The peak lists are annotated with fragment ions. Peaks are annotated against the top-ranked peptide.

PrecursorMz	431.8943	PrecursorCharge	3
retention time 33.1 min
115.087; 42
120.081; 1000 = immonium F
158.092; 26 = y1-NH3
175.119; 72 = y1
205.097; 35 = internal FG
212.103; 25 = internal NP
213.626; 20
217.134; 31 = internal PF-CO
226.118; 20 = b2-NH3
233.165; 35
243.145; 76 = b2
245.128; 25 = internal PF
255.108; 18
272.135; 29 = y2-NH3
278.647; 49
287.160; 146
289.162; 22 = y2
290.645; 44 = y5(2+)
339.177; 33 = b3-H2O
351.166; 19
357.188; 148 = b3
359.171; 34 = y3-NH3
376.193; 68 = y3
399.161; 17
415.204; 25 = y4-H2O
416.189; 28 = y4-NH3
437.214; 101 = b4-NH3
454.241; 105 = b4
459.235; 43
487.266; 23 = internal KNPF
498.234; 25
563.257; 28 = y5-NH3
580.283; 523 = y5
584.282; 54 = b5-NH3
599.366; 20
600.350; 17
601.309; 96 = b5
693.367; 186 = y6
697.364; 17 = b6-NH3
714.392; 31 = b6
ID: NKNPFLFGSNR
Reliability: 99%
Modified residues: none; Error: -1.2 ppm

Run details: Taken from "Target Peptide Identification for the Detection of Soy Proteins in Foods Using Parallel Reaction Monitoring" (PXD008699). The sample was sourced from Glycine max. Experimental condition: material: seed (soy ingredient); extract: Tris-HCl urea DTT PVPP buffer, tryptic digest. Protein digestion was performed with trypsin. MS instrument: Q Exactive | fragmentation: HCD.